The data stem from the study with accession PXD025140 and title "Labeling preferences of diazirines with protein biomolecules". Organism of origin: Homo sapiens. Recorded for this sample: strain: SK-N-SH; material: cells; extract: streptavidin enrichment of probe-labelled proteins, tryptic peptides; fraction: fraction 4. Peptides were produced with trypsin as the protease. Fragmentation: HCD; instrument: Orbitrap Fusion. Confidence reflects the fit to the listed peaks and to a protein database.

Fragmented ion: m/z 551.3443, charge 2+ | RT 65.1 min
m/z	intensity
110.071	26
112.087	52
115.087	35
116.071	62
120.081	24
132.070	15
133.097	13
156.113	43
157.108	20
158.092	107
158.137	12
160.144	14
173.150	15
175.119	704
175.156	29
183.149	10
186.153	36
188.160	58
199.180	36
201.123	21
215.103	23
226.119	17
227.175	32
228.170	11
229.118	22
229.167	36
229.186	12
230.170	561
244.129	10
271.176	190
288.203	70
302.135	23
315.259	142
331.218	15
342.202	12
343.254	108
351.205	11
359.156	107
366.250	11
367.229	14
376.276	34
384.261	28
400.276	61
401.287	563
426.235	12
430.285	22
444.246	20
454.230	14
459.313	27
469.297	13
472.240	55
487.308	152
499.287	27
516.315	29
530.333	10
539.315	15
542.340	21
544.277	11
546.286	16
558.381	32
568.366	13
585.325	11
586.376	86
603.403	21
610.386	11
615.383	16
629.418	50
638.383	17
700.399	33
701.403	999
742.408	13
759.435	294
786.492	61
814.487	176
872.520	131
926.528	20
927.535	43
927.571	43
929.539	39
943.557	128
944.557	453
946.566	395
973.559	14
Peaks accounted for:
m/z 175.12: y1
m/z 288.20: y2
m/z 401.29: y3
m/z 516.32: y4
m/z 615.38: y5
m/z 759.44: y7
m/z 343.25: b1
m/z 400.28: b2
m/z 487.31: b3
m/z 586.38: b4
m/z 701.40: b5
m/z 814.49: b6
m/z 927.57: b7
m/z 157.11: y1-H2O
m/z 158.09: y1-NH3
m/z 271.18: y2-NH3
m/z 384.26: y3-NH3
m/z 499.29: y4-NH3
m/z 742.41: y7-NH3
m/z 469.30: b3-H2O
m/z 568.37: b4-H2O
m/z 315.26: a1
m/z 459.31: a3
m/z 558.38: a4
m/z 786.49: a6
m/z 542.34: precursor-H2O++
m/z 199.18: int. IL-CO
m/z 201.12: int. DI-CO
m/z 215.10: int. VD
m/z 226.12: int. GSV-H2O
m/z 227.18: int. IL
m/z 229.12: int. DI
m/z 244.13: int. GSV
m/z 302.14: int. SVD
m/z 342.20: int. DIL
m/z 359.16: int. GSVD
m/z 112.09: imm(R-NH3)
m/z 230.17: whole tag
Putative peptide: [TMT6plex]-IGSVDILR (prob. 0.99)
Mods: a TMT 6/10/11-plex tag on the N-terminus; Mass error: -1.5 ppm; Matched intensity: 70%; Bonds covered: 7 of 7; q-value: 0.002; Protein match: Protein-glutamine gamma-glutamyltransferase 2 (TGM2, P21980); Location: 255-262; Taxon: Homo sapiens; Residues the ladder does not order: none